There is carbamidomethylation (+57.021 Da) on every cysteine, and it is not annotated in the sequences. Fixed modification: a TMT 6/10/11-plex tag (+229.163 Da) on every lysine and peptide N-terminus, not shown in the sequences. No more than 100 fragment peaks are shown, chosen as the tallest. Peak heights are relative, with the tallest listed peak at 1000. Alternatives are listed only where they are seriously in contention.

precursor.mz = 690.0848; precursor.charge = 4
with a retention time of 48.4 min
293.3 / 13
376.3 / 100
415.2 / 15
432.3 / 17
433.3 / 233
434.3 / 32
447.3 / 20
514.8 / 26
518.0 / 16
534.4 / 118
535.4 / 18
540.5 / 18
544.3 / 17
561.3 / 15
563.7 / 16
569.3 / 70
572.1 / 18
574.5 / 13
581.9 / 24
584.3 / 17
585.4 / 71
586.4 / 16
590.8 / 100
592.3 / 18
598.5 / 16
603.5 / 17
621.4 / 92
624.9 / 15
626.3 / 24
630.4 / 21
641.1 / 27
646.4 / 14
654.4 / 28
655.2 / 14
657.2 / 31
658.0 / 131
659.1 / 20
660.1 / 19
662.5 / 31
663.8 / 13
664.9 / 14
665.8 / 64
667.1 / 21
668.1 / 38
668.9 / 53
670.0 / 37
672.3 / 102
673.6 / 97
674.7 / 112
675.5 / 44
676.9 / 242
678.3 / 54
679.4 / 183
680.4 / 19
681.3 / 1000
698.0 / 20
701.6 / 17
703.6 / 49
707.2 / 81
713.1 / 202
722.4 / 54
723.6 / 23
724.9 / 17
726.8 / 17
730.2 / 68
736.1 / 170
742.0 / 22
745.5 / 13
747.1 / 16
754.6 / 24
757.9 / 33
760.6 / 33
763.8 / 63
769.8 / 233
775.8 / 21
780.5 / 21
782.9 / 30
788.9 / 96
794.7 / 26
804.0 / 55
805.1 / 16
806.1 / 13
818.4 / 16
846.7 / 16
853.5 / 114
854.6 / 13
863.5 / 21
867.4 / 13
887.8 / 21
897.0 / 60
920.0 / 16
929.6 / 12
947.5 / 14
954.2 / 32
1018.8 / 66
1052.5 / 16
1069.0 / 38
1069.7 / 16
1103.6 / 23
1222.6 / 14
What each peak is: 376.3 y1, 433.3 y2, 434.3 y2 iso1, 534.4 y3, 535.4 y3 iso1, 590.8 b7^2, 621.4 y4, 676.9 y11^2, 722.4 y5, 723.6 y5 iso1, 804.0 b11^2, 853.5 b12^2, 897.0 b13^2, 954.2 b14^2, 1069.0 b16^2, 1103.6 b17-H2O^2
ID: M(ox)SEHYWTPQSNVSNETSTGK
Match probability: 99%
Calculated mass: 2756.3118 Da
Explained intensity: 24%
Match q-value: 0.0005
Protein's organism: Homo sapiens
Observed mass: 2756.310 Da
Order taken from the database: M1-T7, P8-Q9, S10-N11

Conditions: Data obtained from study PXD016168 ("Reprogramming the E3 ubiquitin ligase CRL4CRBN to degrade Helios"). The sample analysed here came from Homo sapiens. Recorded for this sample: run type: fraction series; strain: Jurkat; material: cells; health: T-cell acute lymphoblastic leukemia cell line; time: 4 hours; tmt channels: vehicle (DMSO) x3, ALV1 1 µM, ALV2 1 µM; fraction: 8. The proteins had been digested by trypsin. Which instrument and fragmentation? Orbitrap Fusion Lumos and CID. MS2 resolution: low (0.5 m/z tolerance).